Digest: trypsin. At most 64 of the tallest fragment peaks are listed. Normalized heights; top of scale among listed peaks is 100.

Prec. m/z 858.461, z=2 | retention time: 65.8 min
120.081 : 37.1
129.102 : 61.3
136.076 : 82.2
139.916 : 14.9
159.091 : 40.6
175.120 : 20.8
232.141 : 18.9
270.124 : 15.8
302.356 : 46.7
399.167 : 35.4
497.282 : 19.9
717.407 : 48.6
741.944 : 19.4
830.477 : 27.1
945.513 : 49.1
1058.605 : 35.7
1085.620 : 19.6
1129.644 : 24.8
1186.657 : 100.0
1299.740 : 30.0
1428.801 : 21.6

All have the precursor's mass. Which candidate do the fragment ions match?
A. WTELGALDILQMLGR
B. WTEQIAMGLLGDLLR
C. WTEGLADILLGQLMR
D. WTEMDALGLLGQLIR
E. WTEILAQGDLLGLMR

Option A.

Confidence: secure, 99%
Marked peaks: W immonium 159.091 | y1 175.120 | y2 232.141 | b2-H2O 270.124 | b3-H2O 399.167 | y6 717.407 | y7 830.477 | y8 945.513 | y9 1058.605 | y10 1129.644 | y11 1186.657 | y12 1299.740 | y13 1428.801